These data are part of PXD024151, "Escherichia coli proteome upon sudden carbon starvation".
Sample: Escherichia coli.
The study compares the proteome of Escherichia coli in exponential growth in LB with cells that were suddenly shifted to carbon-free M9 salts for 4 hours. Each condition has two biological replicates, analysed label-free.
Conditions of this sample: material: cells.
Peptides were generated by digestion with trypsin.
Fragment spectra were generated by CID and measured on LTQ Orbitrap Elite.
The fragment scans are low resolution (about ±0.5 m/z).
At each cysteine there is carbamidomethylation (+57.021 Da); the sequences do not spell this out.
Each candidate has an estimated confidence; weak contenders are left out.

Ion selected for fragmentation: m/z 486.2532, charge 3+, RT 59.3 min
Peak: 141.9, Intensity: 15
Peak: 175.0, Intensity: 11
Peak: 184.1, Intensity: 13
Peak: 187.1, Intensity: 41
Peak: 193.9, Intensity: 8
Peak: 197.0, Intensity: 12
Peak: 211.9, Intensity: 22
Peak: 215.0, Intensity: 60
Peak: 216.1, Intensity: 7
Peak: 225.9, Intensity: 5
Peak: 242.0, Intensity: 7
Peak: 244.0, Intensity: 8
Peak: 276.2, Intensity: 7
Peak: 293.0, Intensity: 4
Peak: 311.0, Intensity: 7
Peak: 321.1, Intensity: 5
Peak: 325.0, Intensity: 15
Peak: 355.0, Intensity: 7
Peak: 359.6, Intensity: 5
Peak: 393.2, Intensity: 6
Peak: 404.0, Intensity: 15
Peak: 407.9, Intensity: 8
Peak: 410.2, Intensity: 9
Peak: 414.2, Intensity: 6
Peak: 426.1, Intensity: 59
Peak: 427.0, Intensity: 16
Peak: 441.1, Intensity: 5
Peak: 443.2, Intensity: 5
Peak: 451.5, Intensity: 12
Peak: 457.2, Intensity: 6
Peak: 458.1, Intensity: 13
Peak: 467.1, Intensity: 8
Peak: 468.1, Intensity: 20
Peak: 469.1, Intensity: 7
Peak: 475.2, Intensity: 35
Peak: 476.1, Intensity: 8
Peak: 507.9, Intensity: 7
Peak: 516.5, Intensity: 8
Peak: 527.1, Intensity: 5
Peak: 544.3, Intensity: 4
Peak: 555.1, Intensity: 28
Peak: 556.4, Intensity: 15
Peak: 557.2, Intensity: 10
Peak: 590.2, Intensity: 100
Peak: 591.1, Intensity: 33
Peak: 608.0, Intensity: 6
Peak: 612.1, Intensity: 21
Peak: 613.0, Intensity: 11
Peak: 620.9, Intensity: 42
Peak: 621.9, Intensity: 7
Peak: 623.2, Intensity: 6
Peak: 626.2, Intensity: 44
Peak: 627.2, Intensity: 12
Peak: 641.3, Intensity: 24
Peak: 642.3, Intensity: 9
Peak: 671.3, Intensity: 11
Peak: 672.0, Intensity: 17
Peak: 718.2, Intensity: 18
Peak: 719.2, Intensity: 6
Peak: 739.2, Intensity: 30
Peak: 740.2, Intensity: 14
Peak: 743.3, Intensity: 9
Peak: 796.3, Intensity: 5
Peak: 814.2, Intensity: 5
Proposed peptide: ADGAQVVVADTSPAR [possible, 60%]; alternatively none of these [possible, 40%]
Neutral mass: 1455.738 Da
Assigned peaks: 175.0 (y1 +R) | 458.1 (y9²⁺) | 507.9 (y10²⁺ +V) | 187.1 (b2 +AD) | 244.0 (b3 +G) | 443.2 (b5 +AQ) | 641.3 (b7 +VV) | 321.1 (b7²⁺) | 225.9 (b3-H2O) | 426.1 (b5-NH3) | 427.0 (b5-NH3+i) | 642.3 (b7+i)